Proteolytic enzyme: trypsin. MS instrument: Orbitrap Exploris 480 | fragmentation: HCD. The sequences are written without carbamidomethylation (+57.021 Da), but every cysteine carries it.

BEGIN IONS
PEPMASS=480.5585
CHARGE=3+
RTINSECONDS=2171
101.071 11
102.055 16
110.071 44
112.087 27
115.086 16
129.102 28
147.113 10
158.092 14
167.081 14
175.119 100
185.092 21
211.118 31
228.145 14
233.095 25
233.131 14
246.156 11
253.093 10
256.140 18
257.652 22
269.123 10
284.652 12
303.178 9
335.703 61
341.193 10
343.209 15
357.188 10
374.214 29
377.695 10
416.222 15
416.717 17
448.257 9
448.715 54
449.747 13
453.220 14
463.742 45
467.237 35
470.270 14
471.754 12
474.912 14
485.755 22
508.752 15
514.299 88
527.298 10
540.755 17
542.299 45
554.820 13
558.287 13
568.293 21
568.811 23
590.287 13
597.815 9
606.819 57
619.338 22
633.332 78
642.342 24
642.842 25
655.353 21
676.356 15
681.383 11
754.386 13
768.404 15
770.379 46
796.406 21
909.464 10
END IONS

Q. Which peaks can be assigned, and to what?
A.
  175.119 y1
  110.071 H immonium
  467.237 y8 2+
  374.214 y3
  112.087 R-NH3 immonium
  233.095 a2
  796.406 y7
  568.293 y5
  256.140 y4 2+
  540.755 y9 2+
  102.055 a1
  508.752 y9-CH4SO 2+
  158.092 y1-NH3
  590.287 y10 2+
  558.287 y10-CH4SO 2+
  284.652 y5 2+
  101.071 Q immonium
  681.383 y6
  357.188 y3-NH3
  341.193 y6 2+
  303.178 y2

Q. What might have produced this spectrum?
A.
- EMVM[Oxidation]HDLGHAQR | 0.90
Apparently also in the isolation window: ARELGQDRPIER [z=3] - b2 228.145, b4 470.270, y4 514.299, b6 655.353, b7 770.379